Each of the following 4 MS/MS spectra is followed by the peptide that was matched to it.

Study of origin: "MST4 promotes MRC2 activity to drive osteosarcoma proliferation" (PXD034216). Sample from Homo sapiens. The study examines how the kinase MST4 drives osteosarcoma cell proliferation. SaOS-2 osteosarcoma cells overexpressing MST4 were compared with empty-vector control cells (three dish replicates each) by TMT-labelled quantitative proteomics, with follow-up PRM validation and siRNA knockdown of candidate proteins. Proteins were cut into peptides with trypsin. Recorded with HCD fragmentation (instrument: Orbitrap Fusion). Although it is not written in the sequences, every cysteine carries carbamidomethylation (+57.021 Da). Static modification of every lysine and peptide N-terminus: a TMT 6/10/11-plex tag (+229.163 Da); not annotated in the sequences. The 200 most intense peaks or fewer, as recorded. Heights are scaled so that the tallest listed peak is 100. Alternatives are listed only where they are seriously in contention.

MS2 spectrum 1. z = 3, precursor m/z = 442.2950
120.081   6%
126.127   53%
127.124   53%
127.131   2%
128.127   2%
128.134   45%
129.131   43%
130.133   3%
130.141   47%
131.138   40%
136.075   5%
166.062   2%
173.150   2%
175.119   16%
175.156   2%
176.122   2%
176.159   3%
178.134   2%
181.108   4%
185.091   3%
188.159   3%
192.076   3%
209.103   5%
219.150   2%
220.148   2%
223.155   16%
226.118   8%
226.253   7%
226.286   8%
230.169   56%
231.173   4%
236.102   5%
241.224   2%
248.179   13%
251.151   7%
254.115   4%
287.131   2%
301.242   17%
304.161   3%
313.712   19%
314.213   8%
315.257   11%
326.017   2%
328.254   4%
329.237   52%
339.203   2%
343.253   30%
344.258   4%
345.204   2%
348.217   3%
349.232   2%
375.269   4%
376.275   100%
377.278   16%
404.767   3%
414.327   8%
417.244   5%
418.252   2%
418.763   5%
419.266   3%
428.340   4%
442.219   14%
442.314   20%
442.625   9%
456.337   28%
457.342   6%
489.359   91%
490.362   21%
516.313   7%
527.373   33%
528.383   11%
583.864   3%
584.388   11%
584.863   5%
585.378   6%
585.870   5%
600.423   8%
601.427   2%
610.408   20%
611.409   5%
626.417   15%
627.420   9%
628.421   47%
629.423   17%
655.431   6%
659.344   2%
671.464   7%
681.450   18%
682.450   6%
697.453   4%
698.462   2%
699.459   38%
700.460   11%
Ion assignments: 376.275 -> y1, 489.359 -> y2, 230.169 -> whole tag, 126.127 -> tag reporter, 127.124 -> tag reporter, 628.421 -> b4, 130.141 -> tag reporter, 128.134 -> tag reporter, 129.131 -> tag reporter, 131.138 -> tag reporter, 699.459 -> b5, 527.373 -> b3, 343.253 -> b1, 456.337 -> b2, 490.362 -> y2 13C, 610.408 -> b4-H2O, 313.712 -> y3++, 681.450 -> b5-H2O, 629.423 -> b4 13C, 223.155 -> internal-HI-CO, 377.278 -> y1 13C, 626.417 -> y3, 700.460 -> b5 13C, 315.257 -> a1, 627.420 -> y3 13C, 600.423 -> a4, 314.213 -> y3++ 13C, 671.464 -> a5, 251.151 -> internal-HI, 457.342 -> b2 13C, 682.450 -> b5-H2O 13C, 209.103 -> internal-AH, 611.409 -> b4-H2O 13C, 418.763 -> b6++, 231.173 -> whole tag 13C, 181.108 -> internal-AH-CO, 344.258 -> b1 13C, 428.340 -> a2, 697.453 -> y4, 419.266 -> b6++ 13C, 130.133 -> tag reporter, 698.462 -> y4 13C, 127.131 -> tag reporter, 349.232 -> y4++, 601.427 -> a4 13C, 128.127 -> tag reporter
Proposed peptides:
1. IIATAHIK 0.99
Calculated monoisotopic mass: 1323.8644 Da; Precursor mass error: -0.9 ppm; Source protein: Proton-coupled zinc antiporter SLC30A1 (SLC30A1, Q9Y6M5); Measured neutral mass: 1323.863 Da; Residues the ladder does not order: none

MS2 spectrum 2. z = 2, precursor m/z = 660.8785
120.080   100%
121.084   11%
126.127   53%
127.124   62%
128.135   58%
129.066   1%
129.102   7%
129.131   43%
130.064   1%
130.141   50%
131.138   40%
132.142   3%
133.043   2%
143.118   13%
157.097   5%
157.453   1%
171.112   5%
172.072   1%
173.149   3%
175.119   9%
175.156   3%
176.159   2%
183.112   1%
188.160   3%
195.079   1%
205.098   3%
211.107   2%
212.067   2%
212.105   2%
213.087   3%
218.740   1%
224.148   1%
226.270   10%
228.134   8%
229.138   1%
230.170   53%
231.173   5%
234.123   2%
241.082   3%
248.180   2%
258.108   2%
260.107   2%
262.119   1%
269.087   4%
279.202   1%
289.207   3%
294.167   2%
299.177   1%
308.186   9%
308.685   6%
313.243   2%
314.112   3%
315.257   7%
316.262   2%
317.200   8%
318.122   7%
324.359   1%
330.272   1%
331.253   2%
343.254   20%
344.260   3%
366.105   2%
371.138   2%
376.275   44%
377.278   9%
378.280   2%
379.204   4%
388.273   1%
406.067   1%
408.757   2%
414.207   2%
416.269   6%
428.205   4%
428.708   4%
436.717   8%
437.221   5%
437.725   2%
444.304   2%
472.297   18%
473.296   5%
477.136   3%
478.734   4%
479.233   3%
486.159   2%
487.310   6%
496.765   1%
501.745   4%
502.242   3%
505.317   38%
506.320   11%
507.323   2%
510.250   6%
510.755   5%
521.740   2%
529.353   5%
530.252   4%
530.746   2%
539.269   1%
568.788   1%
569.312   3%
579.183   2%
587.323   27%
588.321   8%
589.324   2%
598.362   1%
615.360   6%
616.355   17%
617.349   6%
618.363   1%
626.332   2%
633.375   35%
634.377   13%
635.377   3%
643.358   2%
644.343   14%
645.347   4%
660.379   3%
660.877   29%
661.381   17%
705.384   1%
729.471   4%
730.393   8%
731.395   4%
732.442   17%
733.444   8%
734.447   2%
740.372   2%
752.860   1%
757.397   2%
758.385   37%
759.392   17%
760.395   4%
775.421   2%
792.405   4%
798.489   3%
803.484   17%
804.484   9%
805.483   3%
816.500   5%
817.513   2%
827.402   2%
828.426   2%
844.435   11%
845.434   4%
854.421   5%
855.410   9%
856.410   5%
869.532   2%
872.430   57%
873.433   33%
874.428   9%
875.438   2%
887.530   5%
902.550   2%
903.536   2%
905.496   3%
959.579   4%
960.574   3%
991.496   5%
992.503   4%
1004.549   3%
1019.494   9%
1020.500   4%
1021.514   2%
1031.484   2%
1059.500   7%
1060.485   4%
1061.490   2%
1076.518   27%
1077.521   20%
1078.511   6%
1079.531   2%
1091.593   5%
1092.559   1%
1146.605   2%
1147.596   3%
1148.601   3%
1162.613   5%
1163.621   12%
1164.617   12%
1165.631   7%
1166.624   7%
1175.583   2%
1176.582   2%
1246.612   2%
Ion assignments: 127.124 -> tag reporter, 128.135 -> tag reporter, 230.170 -> whole tag, 126.127 -> tag reporter, 130.141 -> tag reporter, 129.131 -> tag reporter, 131.138 -> tag reporter, 660.877 -> precursor++, 661.381 -> precursor++ 13C, 175.119 -> y1, 317.200 -> b1, 318.122 -> y2-NH3, 416.269 -> b2, 816.500 -> b6, 887.530 -> b7, 529.353 -> b3, 231.173 -> whole tag 13C, 792.405 -> y7, 729.471 -> b5, 905.496 -> y8, 798.489 -> b6-H2O, 132.142 -> tag reporter 13C, 289.207 -> a1, 1004.549 -> y9, 869.532 -> b7-H2O, 133.043 -> imm. C(cam), 598.362 -> b4-H2O, 388.273 -> a2
Proposed peptides:
1. SVLSLSAVCR 0.90
Calculated monoisotopic mass: 1319.7434 Da; Precursor mass error: -0.7 ppm; Source protein: F-box only protein 7 (FBXO7, Q9Y3I1); Measured neutral mass: 1319.742 Da; Residues the ladder does not order: S4-L5, V8-C9

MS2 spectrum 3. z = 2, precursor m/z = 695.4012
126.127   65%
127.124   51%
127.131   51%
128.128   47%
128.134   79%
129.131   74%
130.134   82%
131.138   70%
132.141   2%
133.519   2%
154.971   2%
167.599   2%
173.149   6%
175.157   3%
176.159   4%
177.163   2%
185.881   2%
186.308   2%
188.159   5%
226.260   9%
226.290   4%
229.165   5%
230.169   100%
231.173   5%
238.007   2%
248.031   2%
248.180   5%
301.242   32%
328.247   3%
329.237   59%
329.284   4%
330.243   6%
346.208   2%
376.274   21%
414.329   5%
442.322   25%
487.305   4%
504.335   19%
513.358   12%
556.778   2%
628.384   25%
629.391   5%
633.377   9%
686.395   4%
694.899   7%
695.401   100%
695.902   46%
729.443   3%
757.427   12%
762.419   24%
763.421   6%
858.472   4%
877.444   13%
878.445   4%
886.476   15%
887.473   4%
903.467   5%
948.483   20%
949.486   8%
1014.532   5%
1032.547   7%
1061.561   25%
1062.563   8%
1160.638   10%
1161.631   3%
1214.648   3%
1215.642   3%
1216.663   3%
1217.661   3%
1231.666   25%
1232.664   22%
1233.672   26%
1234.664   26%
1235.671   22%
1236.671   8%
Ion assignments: 230.169 -> whole tag, 695.401 -> precursor++, 130.134 -> tag reporter, 128.134 -> tag reporter, 129.131 -> tag reporter, 131.138 -> tag reporter, 126.127 -> tag reporter, 329.237 -> b1, 127.131 -> tag reporter, 127.124 -> tag reporter, 128.128 -> tag reporter, 695.902 -> precursor++ 13C, 301.242 -> a1, 628.384 -> b4, 1061.561 -> y7, 442.322 -> b2, 762.419 -> y4, 376.274 -> y1, 948.483 -> y6, 504.335 -> y2, 886.476 -> b6, 877.444 -> y5, 757.427 -> b5, 513.358 -> b3, 633.377 -> y3, 1062.563 -> y7 13C, 949.486 -> y6 13C, 330.243 -> b1 13C, 763.421 -> y4 13C, 1014.532 -> b7, 231.173 -> whole tag 13C, 414.329 -> a2, 629.391 -> b4 13C, 858.472 -> a6, 887.473 -> b6 13C, 686.395 -> precursor-H2O++, 878.445 -> y5 13C, 487.305 -> y2-NH3, 132.141 -> tag reporter 13C
Proposed peptides:
1. VIADEEQK 0.99
Calculated monoisotopic mass: 1388.7917 Da; Precursor mass error: -2.8 ppm; Source protein: Tripartite motif-containing protein 44 (TRIM44, Q96DX7); Measured neutral mass: 1388.788 Da; Residues the ladder does not order: none

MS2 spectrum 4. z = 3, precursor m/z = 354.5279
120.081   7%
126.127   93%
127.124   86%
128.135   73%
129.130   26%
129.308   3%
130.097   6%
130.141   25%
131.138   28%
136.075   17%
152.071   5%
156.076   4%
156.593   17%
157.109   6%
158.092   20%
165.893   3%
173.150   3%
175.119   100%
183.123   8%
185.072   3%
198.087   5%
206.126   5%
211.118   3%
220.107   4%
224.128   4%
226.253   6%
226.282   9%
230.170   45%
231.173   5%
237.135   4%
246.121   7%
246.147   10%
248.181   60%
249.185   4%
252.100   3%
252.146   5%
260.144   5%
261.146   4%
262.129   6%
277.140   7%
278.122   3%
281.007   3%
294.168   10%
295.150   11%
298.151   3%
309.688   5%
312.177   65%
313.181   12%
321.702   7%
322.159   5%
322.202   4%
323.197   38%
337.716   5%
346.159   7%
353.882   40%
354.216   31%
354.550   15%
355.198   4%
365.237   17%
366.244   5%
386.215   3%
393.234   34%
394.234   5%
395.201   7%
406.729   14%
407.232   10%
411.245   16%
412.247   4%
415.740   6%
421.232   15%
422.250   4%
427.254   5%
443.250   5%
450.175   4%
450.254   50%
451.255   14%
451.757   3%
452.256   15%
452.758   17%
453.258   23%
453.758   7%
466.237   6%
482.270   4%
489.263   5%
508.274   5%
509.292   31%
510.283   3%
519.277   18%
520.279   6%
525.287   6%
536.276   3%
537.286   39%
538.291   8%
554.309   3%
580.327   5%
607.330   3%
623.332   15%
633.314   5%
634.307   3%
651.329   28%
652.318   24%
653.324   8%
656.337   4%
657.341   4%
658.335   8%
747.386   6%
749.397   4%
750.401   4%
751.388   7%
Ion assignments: 175.119 -> y1, 126.127 -> tag reporter, 127.124 -> tag reporter, 128.135 -> tag reporter, 312.177 -> y2, 450.254 -> b2, 230.170 -> whole tag, 537.286 -> b3, 393.234 -> b1, 509.292 -> a3, 651.329 -> b4, 131.138 -> tag reporter, 129.130 -> tag reporter, 130.141 -> tag reporter, 652.318 -> y6-NH3, 158.092 -> y1-NH3, 519.277 -> b3-H2O, 156.593 -> y2++, 136.075 -> imm. Y, 365.237 -> a1, 411.245 -> y3, 623.332 -> a4, 451.255 -> b2 13C, 313.181 -> y2 13C, 295.150 -> y2-NH3, 294.168 -> y2-H2O, 538.291 -> b3 13C, 653.324 -> y6-NH3 13C, 157.109 -> y1-H2O, 525.287 -> y4, 520.279 -> b3-H2O 13C, 366.244 -> a1 13C, 394.234 -> b1 13C, 231.173 -> whole tag 13C, 633.314 -> b4-H2O, 206.126 -> y3++, 237.135 -> internal-VH, 412.247 -> y3 13C, 634.307 -> b4-NH3, 298.151 -> y5-NH3++
Proposed peptides:
1. YGSNVHR 0.99
Calculated monoisotopic mass: 1060.5617 Da; Precursor mass error: +0.2 ppm; Source protein: Neurabin-2 (PPP1R9B, Q96SB3); Measured neutral mass: 1060.562 Da; Residues the ladder does not order: none